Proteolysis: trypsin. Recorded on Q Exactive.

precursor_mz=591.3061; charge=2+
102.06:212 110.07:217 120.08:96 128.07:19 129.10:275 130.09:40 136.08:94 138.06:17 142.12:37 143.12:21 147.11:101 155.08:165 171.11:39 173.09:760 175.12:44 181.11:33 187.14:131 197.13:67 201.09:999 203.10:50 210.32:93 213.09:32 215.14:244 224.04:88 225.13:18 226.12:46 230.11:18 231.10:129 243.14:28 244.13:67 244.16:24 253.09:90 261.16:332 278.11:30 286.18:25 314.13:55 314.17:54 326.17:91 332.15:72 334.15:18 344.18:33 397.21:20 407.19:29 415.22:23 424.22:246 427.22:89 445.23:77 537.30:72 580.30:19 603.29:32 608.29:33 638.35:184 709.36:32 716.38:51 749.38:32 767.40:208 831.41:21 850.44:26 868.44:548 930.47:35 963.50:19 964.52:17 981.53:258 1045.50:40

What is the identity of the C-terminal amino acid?
Lysine, i.e. K.

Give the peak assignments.
201.09 (b2), 173.09 (a2), 868.44 (y7), 261.16 (y2), 129.10 (y1-18), 981.53 (y8), 424.22 (y3), 215.14 (internal IT), 102.06 (immonium E), 767.40 (y6), 638.35 (y5), 187.14 (internal IT-28), 231.10 (internal TE), 147.11 (y1), 136.08 (immonium Y), 326.17 (internal EIT-18), 445.23 (internal ITET), 332.15 (internal TET), 537.30 (y4), 244.13 (y2-17), 197.13 (internal IT-18), 314.13 (internal TET-18), 314.17 (b3), 203.10 (internal TE-28), 130.09 (y1-17), 344.18 (internal EIT), 749.38 (y6-18), 213.09 (internal TE-18), 278.11 (internal YN), 407.19 (y3-17), 286.18 (a3), 415.22 (b4), 397.21 (b4-18)

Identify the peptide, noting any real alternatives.
AEITETLYNK
Est. probability: 99%
Alternative assignments: -